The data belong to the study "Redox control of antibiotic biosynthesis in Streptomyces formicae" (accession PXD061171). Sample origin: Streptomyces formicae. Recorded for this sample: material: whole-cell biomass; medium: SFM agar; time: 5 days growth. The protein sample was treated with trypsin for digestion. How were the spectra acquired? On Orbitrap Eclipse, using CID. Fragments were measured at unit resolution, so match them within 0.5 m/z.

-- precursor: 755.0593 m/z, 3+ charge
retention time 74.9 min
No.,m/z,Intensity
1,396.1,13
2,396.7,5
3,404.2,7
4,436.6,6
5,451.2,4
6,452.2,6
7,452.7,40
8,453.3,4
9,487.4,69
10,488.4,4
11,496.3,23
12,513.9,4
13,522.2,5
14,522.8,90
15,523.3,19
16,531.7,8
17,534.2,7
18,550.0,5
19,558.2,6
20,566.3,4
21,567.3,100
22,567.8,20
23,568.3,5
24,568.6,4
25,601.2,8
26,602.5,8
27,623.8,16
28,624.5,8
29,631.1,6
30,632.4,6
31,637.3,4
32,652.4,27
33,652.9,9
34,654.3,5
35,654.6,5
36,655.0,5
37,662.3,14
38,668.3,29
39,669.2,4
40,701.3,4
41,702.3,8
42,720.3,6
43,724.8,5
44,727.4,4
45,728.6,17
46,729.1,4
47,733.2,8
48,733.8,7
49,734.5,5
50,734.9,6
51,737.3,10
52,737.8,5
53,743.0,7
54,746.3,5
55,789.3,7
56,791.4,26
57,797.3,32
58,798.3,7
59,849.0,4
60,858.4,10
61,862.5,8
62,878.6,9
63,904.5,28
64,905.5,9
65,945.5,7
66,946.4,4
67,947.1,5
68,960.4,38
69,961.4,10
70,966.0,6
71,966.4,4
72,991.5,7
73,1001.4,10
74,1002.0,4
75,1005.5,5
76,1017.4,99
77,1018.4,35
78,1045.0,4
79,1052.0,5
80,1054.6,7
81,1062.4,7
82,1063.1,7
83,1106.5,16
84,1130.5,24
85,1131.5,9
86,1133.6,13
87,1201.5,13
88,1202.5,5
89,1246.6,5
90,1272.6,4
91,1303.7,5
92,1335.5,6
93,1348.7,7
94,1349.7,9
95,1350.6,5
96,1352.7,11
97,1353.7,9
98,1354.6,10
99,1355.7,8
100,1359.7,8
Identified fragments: 567.3 (y5), 668.3 (y6), 797.3 (y7), 960.4 (y8), 1017.4 (y9), 1130.5 (y10), 1201.5 (y11), 1272.6 (y12), 1359.7 (y13), 737.3 (y14^2+), 534.2 (b3), 662.3 (b4), 791.4 (b5), 904.5 (b6), 452.7 (b6^2+), 991.5 (b7), 496.3 (b7^2+), 1133.6 (b9), 1246.6 (b10), 623.8 (b10^2+), 1303.7 (b11), 652.4 (b11^2+), 966.0 (b16^2+), 1001.4 (b17^2+), 1045.0 (b18^2+), 452.2 (y4-H2O), 601.2 (y11^2+ or y17^3+), 669.2 (y6 M+1), 798.3 (y7 M+1), 905.5 (b6 M+1), 961.4 (y8 M+1), 1018.4 (y9 M+1), 1131.5 (y10 M+1), 1202.5 (y11 M+1)
Peptide candidates:
1. (tmtpro)-SAAQEISAALGYETPHASR (high)
Modified residues: a TMTpro tag on the N-terminus
Error: -0.2 ppm
Cleavages seen: 15 of 18
From protein: Transcriptional regulator, IclR family (KY5_0747, A0A291Q2Q5)
Protein's organism: Streptomyces formicae